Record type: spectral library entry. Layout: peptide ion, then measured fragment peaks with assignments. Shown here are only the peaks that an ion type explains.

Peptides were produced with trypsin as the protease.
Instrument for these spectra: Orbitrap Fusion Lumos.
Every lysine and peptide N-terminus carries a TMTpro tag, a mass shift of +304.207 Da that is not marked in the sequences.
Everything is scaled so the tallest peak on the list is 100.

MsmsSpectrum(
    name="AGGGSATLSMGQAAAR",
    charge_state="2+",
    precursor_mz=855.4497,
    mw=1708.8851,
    masses=[175.12, 229.13, 246.16, 305.21, 317.19, 348.26, 371.20, 376.25, 388.23, 433.27, 490.29, 547.31, 573.31, 634.35, 704.35, 705.39, 788.42, 791.38, 806.43, 846.44, 901.50, 904.47, 919.52, 988.54, 1005.51, 1006.55, 1076.55, 1119.58, 1137.59, 1163.58, 1194.61, 1220.60, 1277.62, 1322.67, 1334.65, 1393.71, 1464.75],
    heights=[23, 6, 5, 18, 5, 25, 5, 63, 14, 18, 12, 10, 17, 16, 13, 24, 7, 27, 29, 28, 9, 20, 29, 9, 22, 26, 18, 8, 7, 10, 9, 19, 22, 9, 100, 7, 7],
    label=["y1", "y2-NH3", "y2", "cleaved tag", "y3", "a1", "y4-NH3", "b1", "y4", "b2", "b3", "b4", "y6", "b5", "y7", "b6", "b7-H2O", "y8", "b7", "parent-H2O^2+", "b8-H2O", "y9", "b8", "b9-H2O", "y10", "b9", "y11", "b10-H2O", "b10", "y12", "b11", "y13", "y14", "b12", "y15", "b13", "b14"]
)
Estimated confidence: almost certain

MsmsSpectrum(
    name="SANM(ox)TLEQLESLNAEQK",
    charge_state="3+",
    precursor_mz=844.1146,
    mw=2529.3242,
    masses=[305.21, 371.19, 451.32, 562.35, 577.32, 579.38, 708.42, 724.36, 779.46, 807.40, 825.41, 893.50, 938.49, 1067.53, 1093.62, 1195.59],
    heights=[24, 31, 100, 24, 49, 69, 64, 54, 50, 38, 76, 96, 88, 74, 33, 41],
    label=["cleaved tag", "int(LEQ)", "y1", "y2-NH3", "b3", "y2", "y3", "b4", "y4", "b5-H2O", "b5", "y5", "b6", "b7", "y7", "b8"]
)
Estimated confidence: almost certain